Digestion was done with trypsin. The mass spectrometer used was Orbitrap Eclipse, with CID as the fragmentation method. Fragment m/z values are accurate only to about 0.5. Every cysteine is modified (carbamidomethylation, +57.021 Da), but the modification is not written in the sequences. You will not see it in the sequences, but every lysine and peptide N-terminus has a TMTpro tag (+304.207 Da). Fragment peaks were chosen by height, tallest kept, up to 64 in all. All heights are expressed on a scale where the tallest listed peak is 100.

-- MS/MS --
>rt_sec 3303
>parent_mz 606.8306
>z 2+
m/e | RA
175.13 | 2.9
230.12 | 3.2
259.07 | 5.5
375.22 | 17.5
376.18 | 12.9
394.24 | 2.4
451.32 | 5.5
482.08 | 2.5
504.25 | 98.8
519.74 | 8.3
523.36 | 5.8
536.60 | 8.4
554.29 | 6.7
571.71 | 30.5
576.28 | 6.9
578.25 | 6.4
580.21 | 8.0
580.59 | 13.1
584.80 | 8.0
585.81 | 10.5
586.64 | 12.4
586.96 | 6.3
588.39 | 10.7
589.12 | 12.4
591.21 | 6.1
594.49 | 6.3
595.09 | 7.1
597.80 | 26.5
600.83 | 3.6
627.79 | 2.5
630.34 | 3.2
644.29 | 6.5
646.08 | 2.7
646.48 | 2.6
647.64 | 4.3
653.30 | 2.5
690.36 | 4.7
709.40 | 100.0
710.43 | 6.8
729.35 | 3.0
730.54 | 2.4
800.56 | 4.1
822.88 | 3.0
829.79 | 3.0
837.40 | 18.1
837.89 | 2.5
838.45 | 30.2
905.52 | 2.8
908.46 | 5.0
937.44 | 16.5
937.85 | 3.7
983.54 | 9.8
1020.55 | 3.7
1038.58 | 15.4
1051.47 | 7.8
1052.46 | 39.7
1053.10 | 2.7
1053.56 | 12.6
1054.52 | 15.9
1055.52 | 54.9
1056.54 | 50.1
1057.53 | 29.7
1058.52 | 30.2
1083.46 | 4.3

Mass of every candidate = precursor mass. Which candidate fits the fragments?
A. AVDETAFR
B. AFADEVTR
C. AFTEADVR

Best fit: B
Counting the matched b and y ions gives 4 for A, 12 for B and 7 for C.

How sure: high
Fragment matches:
175.13  y1
259.07  y2-NH3
375.22  y3
504.25  y4
523.36  b2
576.28  b3-H2O
594.49  b3
597.80  precursor-H2O^2
690.36  y6
709.40  b4
710.43  b4 M+1
837.40  y7
838.45  b5
937.44  b6
1020.55  b7-H2O
1038.58  b7